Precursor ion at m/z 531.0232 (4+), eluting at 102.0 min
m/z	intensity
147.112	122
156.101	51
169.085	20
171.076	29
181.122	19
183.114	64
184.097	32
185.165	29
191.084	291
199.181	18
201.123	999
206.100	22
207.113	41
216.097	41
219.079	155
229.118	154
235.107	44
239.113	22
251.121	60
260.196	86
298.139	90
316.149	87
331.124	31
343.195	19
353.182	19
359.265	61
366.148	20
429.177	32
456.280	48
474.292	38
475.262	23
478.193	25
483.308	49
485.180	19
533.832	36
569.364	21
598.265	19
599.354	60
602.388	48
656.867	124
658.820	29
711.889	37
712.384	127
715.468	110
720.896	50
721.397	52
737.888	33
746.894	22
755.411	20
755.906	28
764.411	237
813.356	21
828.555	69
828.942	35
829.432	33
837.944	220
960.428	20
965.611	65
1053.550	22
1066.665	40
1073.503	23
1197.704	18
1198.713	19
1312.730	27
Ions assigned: y1 +K (147.112), y2 +I (260.196), y3 +V (359.265), y4 +D (474.292), y5 +K (602.388), y6 +I (715.468), y7 +I (828.555), y8 +H (965.611), y8++ (483.308), y9 +T (1066.665), y9++ (533.832), y10 +M (1197.704), y10++ (599.354), y11 +N[Deamidated] (1312.730), y11++ (656.867), y12++ +Q (720.896), y13++ +S (764.411), y14++ +F (837.944), b2 +DL (229.118), b3 +S (316.149), y4-H2O (456.280), y12-H2O++ (711.889), y12-NH3++ (712.384), y13-H2O++ (755.411), y13-NH3++ (755.906), y14-H2O++ (828.942), y14-NH3++ (829.432), b3-H2O (298.139), b4-H2O (429.177), a2 (201.123), int(SM-CO) (191.084), int(FS-CO) (207.113), int(SQ) (216.097), int(SM) (219.079), int(FS) (235.107), int(TH) (239.113), int(SQN[Deamidated]) (331.124), int(KDV) (343.195), int(SMF) (366.148), int(FSQN[Deamidated]) (478.193), int(N[Deamidated]MTH) (485.180), y12++ M+1 (721.397), y10 M+1 (1198.713)
Proposed sequence: DLSMFSQN[Deamidated]MTHIIKDVIK 98%
Formula: C93H153N23O29S2 | Calculated mass: 2120.0646 Da | Mass error: -0.4 ppm | Source protein: Collagen alpha-6(VI) chain (COL6A6, A6NMZ7) | Neutral mass: 2120.064 Da

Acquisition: The sample originates from Homo sapiens. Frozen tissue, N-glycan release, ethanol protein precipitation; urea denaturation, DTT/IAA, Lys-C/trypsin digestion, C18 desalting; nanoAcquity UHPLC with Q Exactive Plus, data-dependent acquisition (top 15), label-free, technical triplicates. Sample details: material: lung tissue; clinical group: adjacent non-malignant lung tissue; method: nanoLC-MS/MS, Q Exactive Plus, data-dependent, label-free. enzyme=trypsin. Ions fragmented via HCD.